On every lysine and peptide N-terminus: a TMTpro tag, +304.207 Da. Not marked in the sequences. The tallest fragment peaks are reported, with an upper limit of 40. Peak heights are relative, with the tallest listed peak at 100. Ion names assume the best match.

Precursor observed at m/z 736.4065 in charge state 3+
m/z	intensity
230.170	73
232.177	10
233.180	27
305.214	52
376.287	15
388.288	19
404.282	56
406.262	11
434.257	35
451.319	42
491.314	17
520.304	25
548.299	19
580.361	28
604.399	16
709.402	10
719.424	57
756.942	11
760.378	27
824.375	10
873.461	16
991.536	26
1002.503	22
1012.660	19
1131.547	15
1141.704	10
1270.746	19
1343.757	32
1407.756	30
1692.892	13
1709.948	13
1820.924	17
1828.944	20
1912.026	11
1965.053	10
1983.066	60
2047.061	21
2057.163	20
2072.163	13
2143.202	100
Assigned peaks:
| m/z | ion |
|---|---|
| 451.319 | y1 |
| 580.361 | y2 |
| 1012.660 | y3 |
| 1141.704 | y4 |
| 1270.746 | y5 |
| 756.942 | y7^2 |
| 434.257 | b1 |
| 548.299 | b2 |
| 824.375 | b4 |
| 1709.948 | y9-CH4SO |
| 760.378 | b4-CH4SO |
| 873.461 | b5-CH4SO |
| 1002.503 | b6-CH4SO |
| 1131.547 | b7-CH4SO |
| 1692.892 | b9-CH4SO |
| 406.262 | a1 |
| 520.304 | a2 |
| 305.214 | intact tag |
Top hit: ENM[Oxidation]ELEEKEK - high
Mass error: +0.2 ppm; Intensity explained: 37%; Backbone bonds with an ion: 9 of 9; Precursor neutral mass: 2206.198 Da

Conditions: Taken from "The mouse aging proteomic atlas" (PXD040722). The material is from Mus musculus. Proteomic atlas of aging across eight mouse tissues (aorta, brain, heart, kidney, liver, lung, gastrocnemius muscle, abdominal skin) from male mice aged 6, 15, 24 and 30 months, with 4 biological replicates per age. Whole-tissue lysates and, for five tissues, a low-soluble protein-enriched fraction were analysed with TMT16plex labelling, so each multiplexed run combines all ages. Sample conditions: strain: C57BL/6J; genotype: wild type; mixed in run: ages 6, 15, 24 and 30 months. Digestion was done with trypsin. Acquired on Orbitrap Fusion Lumos.